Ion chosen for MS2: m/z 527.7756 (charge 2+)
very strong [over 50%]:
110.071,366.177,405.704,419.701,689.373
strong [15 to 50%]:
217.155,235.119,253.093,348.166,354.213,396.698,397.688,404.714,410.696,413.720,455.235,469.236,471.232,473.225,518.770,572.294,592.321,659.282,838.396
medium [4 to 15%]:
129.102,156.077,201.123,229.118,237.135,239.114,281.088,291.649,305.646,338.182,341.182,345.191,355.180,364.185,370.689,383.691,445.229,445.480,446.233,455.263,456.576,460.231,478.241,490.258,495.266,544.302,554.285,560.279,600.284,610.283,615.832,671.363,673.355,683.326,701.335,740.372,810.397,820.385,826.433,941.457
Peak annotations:
110.071	immonium H
201.123	a2
217.155	y2
229.118	b2
235.119	HP internal
237.135	HV internal
239.114	HT internal
253.093	DH internal
338.182	a3
345.191	y6++
348.166	b3-H2O
354.213	y3
366.177	b3
404.714	y7-H2O++
410.696	b7-H2O++
413.720	y7++
419.701	b7++
455.263	y4
460.231	b8-H2O++
469.236	b8++
471.232	y8++
473.225	HPHT internal
518.770	prec-H2O++
572.294	a5
592.321	y5
600.284	b5
671.363	y6-H2O
683.326	b6-H2O
689.373	y6
701.335	b6
810.397	a7
820.385	b7-H2O
826.433	y7
838.396	b7
941.457	y8
Rank 1: IDHPHTHVV (prob. 99%)
Mods: none; Formula: C47H71N15O13; Error: +1.0 ppm; Cleavages seen: 8 of 8; From protein: Cyclin-T1 (CCNT1, O60563); Protein positions: 150-158; Organism: Homo sapiens; Precursor neutral mass: 1053.537 Da

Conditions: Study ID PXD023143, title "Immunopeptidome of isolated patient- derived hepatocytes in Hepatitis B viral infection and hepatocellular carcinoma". The sample derives from Homo sapiens. Conditions of this sample: extract: HLA-I bound peptides (immunoprecipitation). Digestion: none; peptides measured without protease treatment. Acquisition: HCD on Orbitrap Fusion Lumos.